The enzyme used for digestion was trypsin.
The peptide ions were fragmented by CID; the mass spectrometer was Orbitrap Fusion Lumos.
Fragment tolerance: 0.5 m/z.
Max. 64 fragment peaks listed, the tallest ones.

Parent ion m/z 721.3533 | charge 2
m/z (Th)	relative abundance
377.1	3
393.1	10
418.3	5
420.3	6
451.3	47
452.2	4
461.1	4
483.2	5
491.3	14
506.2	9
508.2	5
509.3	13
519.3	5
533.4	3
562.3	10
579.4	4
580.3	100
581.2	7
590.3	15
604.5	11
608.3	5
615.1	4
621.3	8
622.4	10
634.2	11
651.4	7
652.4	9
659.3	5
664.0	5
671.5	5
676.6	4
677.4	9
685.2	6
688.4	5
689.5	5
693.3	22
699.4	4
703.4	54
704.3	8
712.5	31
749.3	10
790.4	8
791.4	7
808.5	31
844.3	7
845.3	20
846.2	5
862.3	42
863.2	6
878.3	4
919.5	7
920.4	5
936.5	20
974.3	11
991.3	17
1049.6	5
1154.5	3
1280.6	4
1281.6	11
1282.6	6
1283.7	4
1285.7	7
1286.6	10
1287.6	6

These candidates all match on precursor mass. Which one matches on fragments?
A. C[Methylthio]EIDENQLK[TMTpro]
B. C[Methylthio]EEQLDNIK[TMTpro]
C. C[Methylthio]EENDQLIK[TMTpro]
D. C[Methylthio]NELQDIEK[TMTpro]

Option D. Match counts for b and y ions: 3 for A, 3 for B, 6 for C and 13 for D.

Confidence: 0.99
Peak identities: 580.3 y_2, 451.3 y_1, 862.3 b_7, 712.5 precursor-H2O^2, 808.5 y_4, 693.3 y_3, 845.3 b_7-NH3, 936.5 y_5, 991.3 b_8, 634.2 b_5, 974.3 b_8-NH3, 562.3 y_2-H2O, 393.1 b_3, 749.3 b_6, 506.2 b_4, 790.4 y_4-H2O, 919.5 y_5-NH3, 844.3 b_7-H2O, 581.2 y_2 M+1, 863.2 b_7 M+1, 920.4 y_5-NH3 M+1, 1049.6 y_6, 846.2 b_7-NH3 M+1, 452.2 y_1 M+1